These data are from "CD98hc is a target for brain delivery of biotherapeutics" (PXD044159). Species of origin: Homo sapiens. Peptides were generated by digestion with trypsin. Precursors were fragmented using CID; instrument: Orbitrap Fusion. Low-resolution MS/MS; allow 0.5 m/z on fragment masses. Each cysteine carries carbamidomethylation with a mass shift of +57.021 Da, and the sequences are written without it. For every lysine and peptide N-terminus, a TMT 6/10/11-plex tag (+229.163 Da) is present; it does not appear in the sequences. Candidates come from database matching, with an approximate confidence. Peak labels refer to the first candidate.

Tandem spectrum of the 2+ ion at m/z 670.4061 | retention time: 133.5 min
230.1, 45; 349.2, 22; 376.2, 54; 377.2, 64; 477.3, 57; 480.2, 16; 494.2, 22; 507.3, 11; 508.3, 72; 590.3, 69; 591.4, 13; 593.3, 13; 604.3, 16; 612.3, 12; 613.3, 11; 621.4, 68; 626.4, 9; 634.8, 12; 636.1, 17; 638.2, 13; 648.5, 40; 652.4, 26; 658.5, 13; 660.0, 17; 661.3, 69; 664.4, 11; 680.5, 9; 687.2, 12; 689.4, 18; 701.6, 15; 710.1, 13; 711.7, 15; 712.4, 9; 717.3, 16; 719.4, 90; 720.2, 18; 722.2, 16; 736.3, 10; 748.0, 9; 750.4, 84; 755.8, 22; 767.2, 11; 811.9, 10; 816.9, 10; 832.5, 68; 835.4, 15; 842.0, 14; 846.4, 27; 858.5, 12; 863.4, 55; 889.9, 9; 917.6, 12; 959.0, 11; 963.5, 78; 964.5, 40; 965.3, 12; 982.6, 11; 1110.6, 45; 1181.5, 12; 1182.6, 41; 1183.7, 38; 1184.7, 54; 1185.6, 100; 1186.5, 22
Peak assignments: 376.2 [y1 +K], 477.3 [y2 +T], 590.3 [y3 +L], 719.4 [y4 +E], 832.5 [y5 +I], 963.5 [y6 +M], 377.2 [b1 +F], 508.3 [b2 +M], 621.4 [b3 +I], 750.4 [b4 +E], 863.4 [b5 +L], 349.2 [a1], 480.2 [a2], 593.3 [a3], 661.3 [precursor-H2O++], 591.4 [y3 isotope]
ID: FMIELTK (confidence 99%)
Calculated monoisotopic mass: 1338.7987 Da; Precursor error: -0.8 ppm; Bond coverage: 6 of 6; Protein match: Zinc finger MYM-type protein 4 (ZMYM4, Q5VZL5); Position in protein: 1335-1341; Observed mass: 1338.798 Da; Residues the ladder does not order: none